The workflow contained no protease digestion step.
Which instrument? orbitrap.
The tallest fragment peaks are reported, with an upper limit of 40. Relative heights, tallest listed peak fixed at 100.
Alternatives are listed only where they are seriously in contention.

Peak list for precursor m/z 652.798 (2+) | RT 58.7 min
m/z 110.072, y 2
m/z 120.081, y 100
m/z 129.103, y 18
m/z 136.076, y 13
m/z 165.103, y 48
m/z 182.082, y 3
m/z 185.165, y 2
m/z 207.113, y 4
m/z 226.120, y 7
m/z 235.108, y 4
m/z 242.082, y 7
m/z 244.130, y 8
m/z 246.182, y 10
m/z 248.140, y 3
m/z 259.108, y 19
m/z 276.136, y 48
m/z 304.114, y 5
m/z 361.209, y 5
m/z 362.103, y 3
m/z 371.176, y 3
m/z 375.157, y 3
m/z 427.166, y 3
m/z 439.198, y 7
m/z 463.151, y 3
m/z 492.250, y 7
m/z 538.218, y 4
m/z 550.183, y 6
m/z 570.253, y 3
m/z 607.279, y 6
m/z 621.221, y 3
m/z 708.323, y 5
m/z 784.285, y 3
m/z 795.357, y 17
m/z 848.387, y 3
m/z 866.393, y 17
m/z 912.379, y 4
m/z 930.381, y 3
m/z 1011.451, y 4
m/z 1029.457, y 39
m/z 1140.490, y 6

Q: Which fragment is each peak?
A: 246.182 is y_2, 361.209 is y_3, 492.250 is y_4, 607.279 is y_5, 708.323 is y_6, 795.357 is y_7, 866.393 is y_8, 1029.457 is y_9, 276.136 is b_2, 439.198 is b_3, 848.387 is y_8-H2O, 1011.451 is y_9-H2O, 1140.490 is y_10-NH3, 570.253 is y_10-H2O^2, 259.108 is b_2-NH3, 248.140 is a_2, 207.113 is int YA-CO, 235.108 is int YA, 244.130 is int DK, 304.114 is int STD, 362.103 is int DMD, 463.151 is int TDMD, 120.081 is Imm-F, 136.076 is Imm-Y

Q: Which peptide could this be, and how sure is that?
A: FQYASTDMDKV
Probability correct: 0.99
Alternatives: none in contention

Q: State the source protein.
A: Myocyte-specific enhancer factor 2A (MEF2A, Q02078), residues 55 to 65 (not unique: other genes encoding it, 2).

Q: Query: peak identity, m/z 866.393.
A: m/z 866.393 is assigned as y_8, that is, the last 8 residues (ASTDMDKV), charge 1+.